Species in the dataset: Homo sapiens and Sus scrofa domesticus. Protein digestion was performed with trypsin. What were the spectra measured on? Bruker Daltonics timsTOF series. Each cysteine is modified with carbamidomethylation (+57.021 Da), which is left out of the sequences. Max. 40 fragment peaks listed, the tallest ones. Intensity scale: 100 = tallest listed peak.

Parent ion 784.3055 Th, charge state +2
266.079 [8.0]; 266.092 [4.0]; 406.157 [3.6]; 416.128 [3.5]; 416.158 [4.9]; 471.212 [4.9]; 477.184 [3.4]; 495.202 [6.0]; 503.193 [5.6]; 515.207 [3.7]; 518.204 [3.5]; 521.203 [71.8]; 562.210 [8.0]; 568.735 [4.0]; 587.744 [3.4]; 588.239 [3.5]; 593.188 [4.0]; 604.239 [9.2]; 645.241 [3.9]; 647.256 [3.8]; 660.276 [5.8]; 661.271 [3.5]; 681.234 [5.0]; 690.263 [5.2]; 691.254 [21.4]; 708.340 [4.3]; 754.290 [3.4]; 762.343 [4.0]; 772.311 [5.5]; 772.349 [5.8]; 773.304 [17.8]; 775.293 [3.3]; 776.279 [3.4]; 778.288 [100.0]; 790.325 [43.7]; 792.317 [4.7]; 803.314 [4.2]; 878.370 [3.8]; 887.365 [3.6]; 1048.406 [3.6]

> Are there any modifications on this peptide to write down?
No, there is none to report.

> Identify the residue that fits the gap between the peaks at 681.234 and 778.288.
The distance between the peaks is 97.054, which fits the residue mass of proline (P), 97.053.

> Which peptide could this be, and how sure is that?
WSCQEVPCPGTCS
Confidence: 0.99
Alternative assignments: n/a

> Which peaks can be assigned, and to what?
mz,ion
266.08,y2
406.16,a3
416.16,internal CPGT
503.19,y5-H2O
521.20,y5
562.21,b4
681.23,y6
691.25,b5
772.31,b6-H2O
773.30,b6-NH3
775.29,parent-H2O 2+
778.29,y7
790.33,b6
887.37,b7